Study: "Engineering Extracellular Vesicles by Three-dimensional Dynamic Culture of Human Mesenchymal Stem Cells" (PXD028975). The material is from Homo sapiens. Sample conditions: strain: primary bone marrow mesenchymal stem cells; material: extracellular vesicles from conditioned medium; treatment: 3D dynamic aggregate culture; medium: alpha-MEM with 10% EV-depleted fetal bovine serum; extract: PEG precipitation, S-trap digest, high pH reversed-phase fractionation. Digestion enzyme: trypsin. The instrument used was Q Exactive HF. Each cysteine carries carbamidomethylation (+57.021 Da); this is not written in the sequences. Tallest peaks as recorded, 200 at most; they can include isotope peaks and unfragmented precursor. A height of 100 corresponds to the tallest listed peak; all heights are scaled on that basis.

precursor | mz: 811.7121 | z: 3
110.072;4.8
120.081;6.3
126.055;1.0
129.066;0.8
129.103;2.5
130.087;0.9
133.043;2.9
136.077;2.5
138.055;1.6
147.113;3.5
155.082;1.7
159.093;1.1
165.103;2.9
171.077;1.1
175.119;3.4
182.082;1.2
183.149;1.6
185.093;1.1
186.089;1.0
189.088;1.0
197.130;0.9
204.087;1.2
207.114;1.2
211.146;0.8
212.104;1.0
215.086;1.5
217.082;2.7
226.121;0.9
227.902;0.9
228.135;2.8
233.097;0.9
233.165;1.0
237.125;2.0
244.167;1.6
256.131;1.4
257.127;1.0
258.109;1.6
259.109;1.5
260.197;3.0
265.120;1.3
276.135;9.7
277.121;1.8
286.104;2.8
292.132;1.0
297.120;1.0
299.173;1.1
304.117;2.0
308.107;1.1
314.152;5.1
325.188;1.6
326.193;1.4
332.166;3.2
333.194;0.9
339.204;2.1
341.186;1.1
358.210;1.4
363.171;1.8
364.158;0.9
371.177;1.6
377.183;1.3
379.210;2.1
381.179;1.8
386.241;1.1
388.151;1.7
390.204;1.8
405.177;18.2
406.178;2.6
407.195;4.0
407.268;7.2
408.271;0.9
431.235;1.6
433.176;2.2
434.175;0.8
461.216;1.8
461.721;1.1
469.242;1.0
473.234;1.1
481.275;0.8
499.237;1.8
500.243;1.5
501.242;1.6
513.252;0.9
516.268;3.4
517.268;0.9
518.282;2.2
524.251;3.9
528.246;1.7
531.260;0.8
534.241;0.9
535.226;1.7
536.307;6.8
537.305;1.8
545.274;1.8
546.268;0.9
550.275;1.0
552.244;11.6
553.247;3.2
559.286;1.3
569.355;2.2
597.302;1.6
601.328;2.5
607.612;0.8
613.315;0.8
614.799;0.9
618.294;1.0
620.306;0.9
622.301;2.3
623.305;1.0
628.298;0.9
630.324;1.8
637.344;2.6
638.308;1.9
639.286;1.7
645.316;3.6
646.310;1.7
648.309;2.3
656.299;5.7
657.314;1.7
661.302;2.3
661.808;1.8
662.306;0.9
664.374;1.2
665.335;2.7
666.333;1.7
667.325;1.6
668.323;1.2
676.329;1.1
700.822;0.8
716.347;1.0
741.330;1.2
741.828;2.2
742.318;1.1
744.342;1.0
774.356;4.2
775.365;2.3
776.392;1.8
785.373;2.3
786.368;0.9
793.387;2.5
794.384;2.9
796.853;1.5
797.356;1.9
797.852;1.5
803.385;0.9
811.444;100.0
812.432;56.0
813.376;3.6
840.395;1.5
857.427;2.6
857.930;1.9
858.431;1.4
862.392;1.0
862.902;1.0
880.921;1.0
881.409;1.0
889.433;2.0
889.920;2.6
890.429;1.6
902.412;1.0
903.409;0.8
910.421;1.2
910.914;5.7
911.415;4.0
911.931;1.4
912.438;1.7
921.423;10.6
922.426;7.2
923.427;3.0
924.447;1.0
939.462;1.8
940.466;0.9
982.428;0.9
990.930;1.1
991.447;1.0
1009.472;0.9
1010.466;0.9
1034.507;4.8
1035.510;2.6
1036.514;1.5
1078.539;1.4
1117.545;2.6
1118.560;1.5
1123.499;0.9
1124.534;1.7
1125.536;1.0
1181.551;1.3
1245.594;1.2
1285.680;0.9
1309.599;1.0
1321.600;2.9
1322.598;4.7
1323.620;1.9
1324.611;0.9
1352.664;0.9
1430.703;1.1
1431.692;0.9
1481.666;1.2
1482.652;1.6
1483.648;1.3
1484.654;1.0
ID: PGTSGQQPSVGQQM[Oxidation]IFEEHGFR
Match probability: 0.99
Elemental formula: C104H157N31O35S
Calculated monoisotopic mass: 2432.1179 Da
Error: -1.4 ppm
Share of listed intensity explained: 20%
Bonds covered: 15 of 21
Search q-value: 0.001
Protein: Fibronectin (FN1, P02751)
Position in protein: 2128-2149
Protein's organism: Homo sapiens
Measured neutral mass: 2432.114 Da
Specificity: one end was not made by the enzyme
Order taken from the database: P1-G2, S4-Q6, P8-S9, G11-Q12, G20-F21
Peak assignments:
- y7, 921.423
- y7 M+1, 922.426
- imm. F, 120.081
- b7, 656.299
- y5-H2O^2, 314.152
- y8, 1034.507
- imm. H, 110.072
- y6, 774.356
- y5, 645.316
- y4, 516.268
- y1, 175.119
- y7 M+2, 923.427
- a3, 228.135
- y8 M+1, 1035.510
- y9-CH4SO, 1117.545
- y15-CH4SO^2, 857.427
- y6 M+1, 775.365
- y3, 379.210
- y15^2, 889.433
- y15-CH4SO^2 M+1, 857.930
- int(IFE), 390.204
- y7^2, 461.216
- b10, 939.462
- y4-NH3, 499.237
- b7-NH3, 639.286
- b6, 528.246
- b2, 155.082
- b12, 1124.534
- y10-H2O^2, 646.310
- int(PSVGQQ), 597.302
- y8 M+2, 1036.514
- b9, 840.395
- y15-CH4SO^2 M+2, 858.431
- b3, 256.131
- y9, 1181.551
- y7^2 M+1, 461.721
- int(PSVGQ), 469.242
- y10, 1309.599
- y15-NH3^2, 880.921
- b12 M+1, 1125.536
- b10 M+1, 940.466
- y4 M+1, 517.268